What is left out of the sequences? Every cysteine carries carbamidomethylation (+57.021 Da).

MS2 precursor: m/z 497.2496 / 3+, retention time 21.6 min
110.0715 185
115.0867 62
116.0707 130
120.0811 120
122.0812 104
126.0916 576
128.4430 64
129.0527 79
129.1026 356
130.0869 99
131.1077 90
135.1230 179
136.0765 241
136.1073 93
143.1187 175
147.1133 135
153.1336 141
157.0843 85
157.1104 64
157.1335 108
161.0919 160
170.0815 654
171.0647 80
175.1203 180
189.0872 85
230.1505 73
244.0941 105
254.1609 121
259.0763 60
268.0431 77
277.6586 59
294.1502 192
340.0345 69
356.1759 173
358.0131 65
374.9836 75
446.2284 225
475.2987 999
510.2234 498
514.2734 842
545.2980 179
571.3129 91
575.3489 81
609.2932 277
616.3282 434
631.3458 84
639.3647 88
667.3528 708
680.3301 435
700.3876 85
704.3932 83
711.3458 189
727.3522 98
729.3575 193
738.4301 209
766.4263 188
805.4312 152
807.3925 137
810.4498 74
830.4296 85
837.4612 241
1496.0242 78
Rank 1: RPQDK[Malonyl]VAVSEM[Oxidation]K - 0.99
Chemical formula: C61H104N18O23S | Monoisotopic mass: 1488.7242 Da | Protein match: Cytoplasmic aconitate hydratase (Aco1, P28271) | Protein positions: 375-386 | Measured neutral mass: 1488.727 Da | Residues the ladder does not order: R1-P2, Q3-K5, S9-E10
Assignments: 510.22 y(4); 680.33 y(6); 616.33 y(6)-CH4SO; 129.10 y(1)-H2O; 609.29 y(5); 446.23 y(4)-CH4SO; 294.15 y(2); 711.35 b(5); 545.30 y(5)-CH4SO; 356.18 b(5)++; 147.11 y(1); 254.16 b(2); 130.09 y(1)-NH3; 230.15 y(2)-CH4SO

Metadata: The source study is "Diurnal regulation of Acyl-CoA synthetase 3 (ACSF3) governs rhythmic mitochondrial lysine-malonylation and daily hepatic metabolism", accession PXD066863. The sample was obtained from Mus musculus. Experimental condition: material: liver; genotype: Acsf3 knockdown (sh-Acsf3); time: 21 hour; extract: anti-malonyl-lysine antibody enrichment; spike-in: heavy SILAC liver reference mix. Enzyme used for proteolysis: trypsin. Peptides were fragmented with HCD and the spectra were recorded on Orbitrap Exploris 480.